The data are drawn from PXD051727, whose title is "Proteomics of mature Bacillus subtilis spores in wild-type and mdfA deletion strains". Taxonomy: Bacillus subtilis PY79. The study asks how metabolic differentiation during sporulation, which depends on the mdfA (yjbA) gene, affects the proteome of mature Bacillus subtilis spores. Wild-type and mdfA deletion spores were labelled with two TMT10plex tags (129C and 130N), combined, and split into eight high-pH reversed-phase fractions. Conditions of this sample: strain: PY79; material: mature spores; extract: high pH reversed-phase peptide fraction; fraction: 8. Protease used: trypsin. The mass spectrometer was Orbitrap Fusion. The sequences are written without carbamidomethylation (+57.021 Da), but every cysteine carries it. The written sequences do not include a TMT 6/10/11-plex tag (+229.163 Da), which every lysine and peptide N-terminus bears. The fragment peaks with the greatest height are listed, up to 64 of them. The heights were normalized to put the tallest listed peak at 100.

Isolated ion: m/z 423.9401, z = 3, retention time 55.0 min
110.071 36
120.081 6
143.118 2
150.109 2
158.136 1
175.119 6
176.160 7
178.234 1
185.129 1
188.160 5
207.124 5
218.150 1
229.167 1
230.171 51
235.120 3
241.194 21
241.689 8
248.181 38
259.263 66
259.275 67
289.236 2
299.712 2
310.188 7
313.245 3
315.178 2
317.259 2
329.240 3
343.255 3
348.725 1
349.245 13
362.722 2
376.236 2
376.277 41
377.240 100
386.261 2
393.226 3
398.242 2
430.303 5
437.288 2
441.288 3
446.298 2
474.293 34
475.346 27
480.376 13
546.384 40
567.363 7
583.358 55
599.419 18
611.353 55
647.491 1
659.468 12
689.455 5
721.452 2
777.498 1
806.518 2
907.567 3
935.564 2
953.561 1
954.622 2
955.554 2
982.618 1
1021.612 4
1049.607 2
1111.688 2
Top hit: FPHLAVK, probability 99%
Chemical formula: C56[13C]8H102N12[15N]2O12
Matched intensity: 59%
Protein's organism: Bacillus subtilis
Order not fixed by the main ion series: none
Fragment annotation: 376.28 y1 | 475.35 y2 | 546.38 y3 | 659.47 y4 | 377.24 b1 | 474.29 b2 | 611.35 b3 | 362.72 b4++ | 398.24 b5++ | 349.25 a1 | 446.30 a2 | 583.36 a3 | 185.13 int LA | 207.12 int PH-CO | 235.12 int PH | 110.07 immonium H | 120.08 immonium F | 230.17 cleaved tag